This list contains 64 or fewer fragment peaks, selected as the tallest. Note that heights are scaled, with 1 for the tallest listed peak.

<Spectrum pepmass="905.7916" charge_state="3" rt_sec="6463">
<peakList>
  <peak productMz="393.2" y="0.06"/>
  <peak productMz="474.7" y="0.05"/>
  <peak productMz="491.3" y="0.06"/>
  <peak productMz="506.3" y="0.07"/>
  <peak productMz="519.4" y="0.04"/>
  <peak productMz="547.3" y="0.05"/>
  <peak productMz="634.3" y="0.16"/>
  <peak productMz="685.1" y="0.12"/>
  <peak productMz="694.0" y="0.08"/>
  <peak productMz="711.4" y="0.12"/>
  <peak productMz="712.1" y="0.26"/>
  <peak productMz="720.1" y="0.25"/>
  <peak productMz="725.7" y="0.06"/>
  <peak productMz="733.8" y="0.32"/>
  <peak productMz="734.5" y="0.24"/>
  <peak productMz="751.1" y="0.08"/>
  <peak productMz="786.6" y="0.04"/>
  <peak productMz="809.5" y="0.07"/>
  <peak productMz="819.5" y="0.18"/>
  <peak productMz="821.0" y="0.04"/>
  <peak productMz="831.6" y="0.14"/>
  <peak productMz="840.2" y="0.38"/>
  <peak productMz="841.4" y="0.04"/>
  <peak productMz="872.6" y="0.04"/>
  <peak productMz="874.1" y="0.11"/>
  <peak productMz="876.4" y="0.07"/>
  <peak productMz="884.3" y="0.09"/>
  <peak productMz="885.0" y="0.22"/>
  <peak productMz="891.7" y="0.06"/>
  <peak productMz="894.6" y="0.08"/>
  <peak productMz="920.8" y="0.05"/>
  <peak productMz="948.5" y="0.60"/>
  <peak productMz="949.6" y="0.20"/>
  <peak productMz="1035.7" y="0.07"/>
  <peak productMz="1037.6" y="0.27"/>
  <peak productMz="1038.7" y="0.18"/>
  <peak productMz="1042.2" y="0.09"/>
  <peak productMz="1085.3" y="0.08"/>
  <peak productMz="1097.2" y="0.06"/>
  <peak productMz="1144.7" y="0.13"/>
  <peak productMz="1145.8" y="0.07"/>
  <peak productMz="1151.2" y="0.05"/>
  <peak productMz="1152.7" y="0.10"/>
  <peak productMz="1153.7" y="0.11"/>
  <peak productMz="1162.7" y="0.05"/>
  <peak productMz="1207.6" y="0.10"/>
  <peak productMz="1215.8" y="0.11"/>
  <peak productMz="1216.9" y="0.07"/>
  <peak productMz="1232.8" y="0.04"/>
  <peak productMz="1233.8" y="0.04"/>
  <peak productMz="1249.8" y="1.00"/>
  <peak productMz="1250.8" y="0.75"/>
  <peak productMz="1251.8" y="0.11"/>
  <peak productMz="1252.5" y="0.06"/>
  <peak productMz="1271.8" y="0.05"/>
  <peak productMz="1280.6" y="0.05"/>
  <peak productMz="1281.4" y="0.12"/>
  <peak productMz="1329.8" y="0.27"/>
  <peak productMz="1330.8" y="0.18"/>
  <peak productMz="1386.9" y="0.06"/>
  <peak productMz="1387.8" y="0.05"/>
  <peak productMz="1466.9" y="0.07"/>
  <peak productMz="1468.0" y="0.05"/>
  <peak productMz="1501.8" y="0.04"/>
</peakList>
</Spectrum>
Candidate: [+229.1629]-YLQGQEPVANHPDMPYVMLQR
Confidence in the match: 0.99
PTMs: a TMT 6/10/11-plex tag on the N-terminus
Theoretical neutral mass: 2714.3512 Da
Error: +0.7 ppm
Share of listed intensity explained: 69%
Annotation: y4 547.3, y6 809.5, y8 1037.6, y9 1152.7, y10 1249.8, y11 1386.9, y11++ 694.0, y12++ 751.1, y13++ 786.6, y15++ 884.3, b1 393.2, b2 506.3, b3 634.3, b5 819.5, b6 948.5, b8 1144.7, b9 1215.8, b10 1329.8, b11 1466.9, b11++ 733.8, b13++ 840.2, b16++ 1035.7, b17++ 1085.3, b19++ 1207.6, y11-H2O++ 685.1, b6 M+1 949.6, y8 M+1 1038.7, b8 M+1 1145.8, b9 M+1 1216.9, y10 M+1 1250.8, b10 M+1 1330.8, y11 M+1 1387.8, b11 M+1 1468.0

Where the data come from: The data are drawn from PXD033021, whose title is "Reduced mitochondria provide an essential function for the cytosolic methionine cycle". The sample analysed here came from Paratrimastix pyriformis. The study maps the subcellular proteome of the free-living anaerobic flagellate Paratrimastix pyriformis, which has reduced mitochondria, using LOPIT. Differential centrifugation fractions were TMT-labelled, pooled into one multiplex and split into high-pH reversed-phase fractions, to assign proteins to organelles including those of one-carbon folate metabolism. Recorded for this sample: material: cells; tmt channels: differential centrifugation subcellular fractions (LOPIT). Proteolytic enzyme: trypsin. Which instrument and fragmentation? Orbitrap Fusion and CID. The fragment scans are low resolution (about ±0.5 m/z).